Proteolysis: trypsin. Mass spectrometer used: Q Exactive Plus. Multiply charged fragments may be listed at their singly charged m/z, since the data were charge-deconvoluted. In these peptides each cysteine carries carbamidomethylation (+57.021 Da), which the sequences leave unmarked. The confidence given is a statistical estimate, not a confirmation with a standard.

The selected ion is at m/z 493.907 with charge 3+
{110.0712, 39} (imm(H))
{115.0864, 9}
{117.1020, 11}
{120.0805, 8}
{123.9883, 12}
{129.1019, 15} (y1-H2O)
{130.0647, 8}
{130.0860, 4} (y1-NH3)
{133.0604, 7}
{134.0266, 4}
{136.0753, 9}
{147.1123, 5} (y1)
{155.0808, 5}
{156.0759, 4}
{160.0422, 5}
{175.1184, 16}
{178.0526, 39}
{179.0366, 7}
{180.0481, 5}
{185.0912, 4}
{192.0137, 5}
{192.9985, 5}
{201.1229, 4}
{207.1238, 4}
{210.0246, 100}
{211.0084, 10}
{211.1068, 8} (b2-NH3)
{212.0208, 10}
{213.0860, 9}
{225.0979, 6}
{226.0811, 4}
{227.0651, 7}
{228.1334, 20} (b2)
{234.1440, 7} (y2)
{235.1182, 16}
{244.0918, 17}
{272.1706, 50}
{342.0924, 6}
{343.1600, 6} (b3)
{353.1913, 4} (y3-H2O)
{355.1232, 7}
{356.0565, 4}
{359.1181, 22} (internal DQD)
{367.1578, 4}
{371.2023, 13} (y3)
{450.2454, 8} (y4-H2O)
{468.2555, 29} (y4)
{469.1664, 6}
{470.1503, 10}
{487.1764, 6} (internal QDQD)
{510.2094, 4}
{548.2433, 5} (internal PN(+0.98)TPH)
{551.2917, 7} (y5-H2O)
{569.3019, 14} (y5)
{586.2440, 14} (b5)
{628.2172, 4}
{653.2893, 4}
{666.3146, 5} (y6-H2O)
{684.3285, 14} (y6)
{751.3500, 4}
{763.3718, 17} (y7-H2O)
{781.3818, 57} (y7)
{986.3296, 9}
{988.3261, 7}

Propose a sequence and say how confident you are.
- VQDQDLPN(+0.98)TPHSK (prob. 99%)